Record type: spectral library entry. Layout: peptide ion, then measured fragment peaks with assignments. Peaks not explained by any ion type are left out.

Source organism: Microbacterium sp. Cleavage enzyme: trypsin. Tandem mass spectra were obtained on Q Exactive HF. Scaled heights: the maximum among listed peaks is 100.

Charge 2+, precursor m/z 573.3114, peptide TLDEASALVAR
86.0968 10 L/I immonium
102.0551 2 E immonium
175.1189 9 y1+
187.1439 100 a2+
197.1283 3 b2-H2O+
215.1383 19 b2+
217.0817 2 int(DE-CO)
245.0760 8 int(DE)
246.1551 4 y2+
316.1135 2 int(DEA)
330.1650 8 b3+
345.2221 4 y3+
458.3093 3 y4+
529.3472 7 y5+
616.3801 20 y6+
687.4146 25 y7+
816.4581 19 y8+
931.4840 68 y9+
Estimated probability: 0.99